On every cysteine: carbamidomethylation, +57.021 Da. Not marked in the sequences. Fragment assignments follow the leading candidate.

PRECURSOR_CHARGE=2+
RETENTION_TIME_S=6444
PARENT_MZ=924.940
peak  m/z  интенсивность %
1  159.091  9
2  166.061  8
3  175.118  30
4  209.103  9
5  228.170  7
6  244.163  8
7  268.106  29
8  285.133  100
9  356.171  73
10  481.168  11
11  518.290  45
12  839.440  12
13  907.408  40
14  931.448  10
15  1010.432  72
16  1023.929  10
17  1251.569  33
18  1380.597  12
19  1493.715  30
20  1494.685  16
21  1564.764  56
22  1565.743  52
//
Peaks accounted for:
- 175.118: y1
- 209.103: int(HA)
- 285.133: b2
- 356.171: b3
- 839.440: b7
- 1010.432: y8
- 1251.569: y10
- 1493.715: y12
- 1564.764: y13
Assignment: FHAIELQPYSEEETR (90%)
Calculated monoisotopic mass: 1847.8690 Da
Backbone bonds with an ion: 5 of 14
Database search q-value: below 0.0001
Protein match: SPOR domain-containing protein (PA5037, Q9HUD4)
Residues: 181-195
Taxon: Pseudomonas aeruginosa
Order not fixed by the main ion series: F1-H2, I4-E5, L6-Q7, P8-T14

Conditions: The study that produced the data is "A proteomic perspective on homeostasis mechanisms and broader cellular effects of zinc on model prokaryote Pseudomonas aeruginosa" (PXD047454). Taxonomy: Pseudomonas aeruginosa PAO1. Sample details: material: cells; medium: M9 minimal medium; time: 16 h (mid-log phase). Peptides were generated by digestion with trypsin. Run on Q Exactive.